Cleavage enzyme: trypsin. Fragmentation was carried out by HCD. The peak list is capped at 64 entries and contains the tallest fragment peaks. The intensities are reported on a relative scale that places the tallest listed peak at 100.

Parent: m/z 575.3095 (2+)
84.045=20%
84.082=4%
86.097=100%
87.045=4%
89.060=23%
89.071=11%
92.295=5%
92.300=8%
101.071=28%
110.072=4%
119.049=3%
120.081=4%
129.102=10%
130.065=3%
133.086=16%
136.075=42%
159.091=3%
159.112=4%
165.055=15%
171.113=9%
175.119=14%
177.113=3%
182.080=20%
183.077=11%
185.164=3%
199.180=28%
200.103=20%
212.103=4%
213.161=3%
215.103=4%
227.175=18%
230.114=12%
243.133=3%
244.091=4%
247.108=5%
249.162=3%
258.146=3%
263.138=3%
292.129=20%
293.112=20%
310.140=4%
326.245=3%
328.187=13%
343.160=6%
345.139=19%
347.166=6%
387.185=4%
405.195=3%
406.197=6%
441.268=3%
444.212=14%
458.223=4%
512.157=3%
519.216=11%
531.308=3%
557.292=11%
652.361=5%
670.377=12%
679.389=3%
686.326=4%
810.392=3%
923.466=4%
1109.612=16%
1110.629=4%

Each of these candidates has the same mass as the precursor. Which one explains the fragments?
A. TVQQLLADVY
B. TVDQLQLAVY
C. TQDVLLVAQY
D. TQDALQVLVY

Best fit: C

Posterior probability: 0.99
Assigned peaks: immonium Q-NH3 at 84.045, immonium L/I at 86.097, immonium Q at 101.071, immonium Y at 136.075, y(1) at 182.080, b(2)-H2O at 212.103, b(2) at 230.114, y(2)-H2O at 292.129, y(2)-NH3 at 293.112, y(2) at 310.140, int. VLL at 326.245, int. DVL at 328.187, int. QDV at 343.160, b(3) at 345.139, int. DVLL at 441.268, b(4) at 444.212, b(5) at 557.292, b(6)-H2O at 652.361, b(6) at 670.377